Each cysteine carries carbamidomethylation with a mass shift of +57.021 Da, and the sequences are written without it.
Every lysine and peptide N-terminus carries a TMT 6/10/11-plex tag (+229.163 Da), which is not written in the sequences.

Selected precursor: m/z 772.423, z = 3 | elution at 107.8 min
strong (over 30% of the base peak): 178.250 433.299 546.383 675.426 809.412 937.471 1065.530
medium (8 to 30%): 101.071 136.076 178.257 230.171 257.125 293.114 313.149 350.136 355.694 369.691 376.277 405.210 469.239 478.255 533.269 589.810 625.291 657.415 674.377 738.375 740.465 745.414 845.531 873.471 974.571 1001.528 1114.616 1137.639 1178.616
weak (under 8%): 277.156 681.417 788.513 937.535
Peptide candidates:
1. TM[+15.9949]M[+15.9949]LAQQLYEGIELGK 99%
Theoretical neutral mass: 2314.2318 Da
Backbone bonds with an ion: 14 of 15
Stretches of unproven order: T1-M2
Annotation: 101.071 -> Imm-Q; 136.076 -> Imm-Y; 230.171 -> cleaved tag; 257.125 -> QQ internal; 277.156 -> LY internal; 293.114 -> YE internal; 350.136 -> YEG internal; 376.277 -> y1; 433.299 -> y2; 478.255 -> b2; 546.383 -> y3; 625.291 -> b3; 657.415 -> y4-H2O; 674.377 -> b4-CH4SO; 675.426 -> y4; 738.375 -> b4; 745.414 -> y11-NH3++; 788.513 -> y5; 809.412 -> b5; 845.531 -> y6; 873.471 -> b6-CH4SO; 937.471 -> b6; 974.571 -> y7; 1001.528 -> b7-CH4SO; 1065.530 -> b7; 1114.616 -> b8-CH4SO; 1137.639 -> y8; 1178.616 -> b8

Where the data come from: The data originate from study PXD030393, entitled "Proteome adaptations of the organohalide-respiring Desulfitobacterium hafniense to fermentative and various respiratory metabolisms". Taxon: Desulfitobacterium hafniense DCB-2. Experimental condition: strain: DCB-2; material: cells; extract: OFF-Gel peptide fraction; fraction: 03. The protease used was trypsin. Spectra were acquired by HCD fragmentation; the instrument was Orbitrap Fusion Lumos.